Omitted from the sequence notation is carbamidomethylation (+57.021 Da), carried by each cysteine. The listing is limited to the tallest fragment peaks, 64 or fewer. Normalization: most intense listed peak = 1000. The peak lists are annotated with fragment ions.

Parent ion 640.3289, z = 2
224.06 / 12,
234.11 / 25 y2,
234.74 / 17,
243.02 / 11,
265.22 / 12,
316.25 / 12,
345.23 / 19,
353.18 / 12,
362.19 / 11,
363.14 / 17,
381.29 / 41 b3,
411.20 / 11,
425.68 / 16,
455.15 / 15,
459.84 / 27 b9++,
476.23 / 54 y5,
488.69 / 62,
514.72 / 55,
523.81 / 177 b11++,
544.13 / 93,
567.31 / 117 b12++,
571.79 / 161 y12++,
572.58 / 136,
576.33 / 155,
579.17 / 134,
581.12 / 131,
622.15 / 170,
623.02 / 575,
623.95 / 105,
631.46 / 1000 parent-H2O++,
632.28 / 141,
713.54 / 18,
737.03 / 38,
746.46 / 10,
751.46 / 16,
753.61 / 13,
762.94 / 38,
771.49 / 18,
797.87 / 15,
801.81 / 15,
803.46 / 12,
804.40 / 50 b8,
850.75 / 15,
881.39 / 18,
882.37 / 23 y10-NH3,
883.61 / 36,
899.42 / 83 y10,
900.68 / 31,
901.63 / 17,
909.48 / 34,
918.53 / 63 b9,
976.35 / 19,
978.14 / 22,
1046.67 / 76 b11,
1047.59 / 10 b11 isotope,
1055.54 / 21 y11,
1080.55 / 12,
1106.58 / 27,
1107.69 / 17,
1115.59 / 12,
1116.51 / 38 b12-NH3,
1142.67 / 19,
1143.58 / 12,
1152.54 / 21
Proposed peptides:
1. HSRPGPTANGASK 0.99
Elemental formula: C52H86N20O18; Mass error: +0.3 ppm; Share of listed intensity explained: 45%; Backbone bonds with an ion: 7 of 12; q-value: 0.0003; Protein match: Zinc finger transcription factor Trps1 (TRPS1, Q9UHF7); Residues: 1170-1182; Precursor neutral mass: 1278.643 Da; Order not shown by the fragments: P4-A8, G10-A11

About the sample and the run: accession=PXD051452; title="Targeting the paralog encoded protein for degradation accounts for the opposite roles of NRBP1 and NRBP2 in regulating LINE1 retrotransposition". The specimen is from Homo sapiens. Sample conditions: strain: MCF-7; material: cells; extract: immunoprecipitate, in-gel trypsin digest. Digestion was done with trypsin. MS2 resolution: low (0.5 m/z tolerance).